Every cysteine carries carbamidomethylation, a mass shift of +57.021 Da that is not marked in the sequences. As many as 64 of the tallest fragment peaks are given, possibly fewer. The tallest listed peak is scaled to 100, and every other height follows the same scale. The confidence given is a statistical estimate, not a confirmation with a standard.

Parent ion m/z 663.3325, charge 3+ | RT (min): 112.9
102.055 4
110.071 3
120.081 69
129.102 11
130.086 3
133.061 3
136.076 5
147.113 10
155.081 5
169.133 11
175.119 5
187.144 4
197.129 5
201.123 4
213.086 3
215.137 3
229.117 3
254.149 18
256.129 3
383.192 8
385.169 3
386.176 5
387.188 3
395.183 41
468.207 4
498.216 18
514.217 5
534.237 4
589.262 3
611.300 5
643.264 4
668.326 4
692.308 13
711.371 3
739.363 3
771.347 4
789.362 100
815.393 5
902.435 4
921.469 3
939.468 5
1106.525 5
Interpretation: ATVPVGEDIGFLPGTEEEK (confidence 0.90)
Calculated monoisotopic mass: 1986.9786 Da; Intensity explained: 87%; Backbone bonds with an ion: 7 of 18
Fragment matches: 102.055 imm. E, 120.081 imm. F, 129.102 y1-H2O, 130.086 y1-NH3, 147.113 y1, 155.081 b2-H2O, 169.133 VP-CO internal, 197.129 VP internal, 201.123 TV internal, 229.117 DI internal, 254.149 b3-H2O, 256.129 PGT internal, 383.192 PVGE internal, 385.169 PGTE internal, 386.176 y7-H2O++, 387.188 y3-H2O, 395.183 y7++, 498.216 PVGED internal, 534.237 y4, 611.300 PVGEDI internal, 692.308 y6, 771.347 y7-H2O, 789.362 y7, 902.435 y8, 921.469 b10-H2O, 939.468 b10, 1106.525 y10

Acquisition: Proteins were cut into peptides with trypsin. Fragmentation by HCD; spectra measured on Q Exactive HF.